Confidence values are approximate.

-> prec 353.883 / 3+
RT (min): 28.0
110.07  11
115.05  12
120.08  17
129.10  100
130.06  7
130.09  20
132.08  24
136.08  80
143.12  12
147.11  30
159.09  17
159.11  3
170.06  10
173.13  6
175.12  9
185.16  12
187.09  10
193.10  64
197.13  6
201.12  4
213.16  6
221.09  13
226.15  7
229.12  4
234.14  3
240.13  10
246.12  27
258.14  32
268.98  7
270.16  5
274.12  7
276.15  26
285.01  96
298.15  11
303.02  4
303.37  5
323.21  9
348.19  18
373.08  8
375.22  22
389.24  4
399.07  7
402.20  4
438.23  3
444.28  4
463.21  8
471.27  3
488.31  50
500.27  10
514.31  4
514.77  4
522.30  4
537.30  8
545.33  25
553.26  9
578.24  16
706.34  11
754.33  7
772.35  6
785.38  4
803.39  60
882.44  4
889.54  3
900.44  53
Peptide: KTTIVQLEK, 0.90
Elemental formula: C47H86N12O15; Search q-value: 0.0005; Precursor neutral mass: 1058.627 Da
Annotated peaks:
110.07  11 (unassigned)
115.05  12 (unassigned)
120.08  17 (unassigned)
129.10  100 (y(1)-H2O)
130.06  7 (unassigned)
130.09  20 (y(1)-NH3)
132.08  24 (unassigned)
136.08  80 (unassigned)
143.12  12 (unassigned)
147.11  30 (y(1))
159.09  17 (unassigned)
159.11  3 (unassigned)
170.06  10 (unassigned)
173.13  6 (unassigned)
175.12  9 (unassigned)
185.16  12 (unassigned)
187.09  10 (unassigned)
193.10  64 (unassigned)
197.13  6 (unassigned)
201.12  4 (unassigned)
213.16  6 (unassigned)
221.09  13 (unassigned)
226.15  7 (unassigned)
229.12  4 (unassigned)
234.14  3 (unassigned)
240.13  10 (unassigned)
246.12  27 (unassigned)
258.14  32 (y(2)-H2O)
268.98  7 (unassigned)
270.16  5 (unassigned)
274.12  7 (unassigned)
276.15  26 (y(2))
285.01  96 (unassigned)
298.15  11 (unassigned)
303.02  4 (unassigned)
303.37  5 (unassigned)
323.21  9 (unassigned)
348.19  18 (unassigned)
373.08  8 (unassigned)
375.22  22 (unassigned)
389.24  4 (y(3))
399.07  7 (unassigned)
402.20  4 (unassigned)
438.23  3 (unassigned)
444.28  4 (b(4))
463.21  8 (unassigned)
471.27  3 (unassigned)
488.31  50 (unassigned)
500.27  10 (y(4)-NH3)
514.31  4 (unassigned)
514.77  4 (unassigned)
522.30  4 (unassigned)
537.30  8 (unassigned)
545.33  25 (unassigned)
553.26  9 (unassigned)
578.24  16 (unassigned)
706.34  11 (unassigned)
754.33  7 (unassigned)
772.35  6 (unassigned)
785.38  4 (unassigned)
803.39  60 (unassigned)
882.44  4 (unassigned)
889.54  3 (unassigned)
900.44  53 (unassigned)
Likely co-fragmented peptide: LSWKPPKDDGGSK (4+), giving b(2) 201.12, y(2) 234.14, y(4) 348.19, y(5) 463.21, y(6) 578.24, y(7) 706.34, y(8) 803.39, y(9) 900.44

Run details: The sample material stems from Schistosoma mansoni. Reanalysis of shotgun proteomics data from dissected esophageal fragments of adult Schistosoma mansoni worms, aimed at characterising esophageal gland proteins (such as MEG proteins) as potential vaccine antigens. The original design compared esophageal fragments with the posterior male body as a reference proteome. The sample: material: esophageal fragment of adult worm; time: adult, 45 days after mouse infection. enzyme=trypsin. Instrument: Q Exactive HF.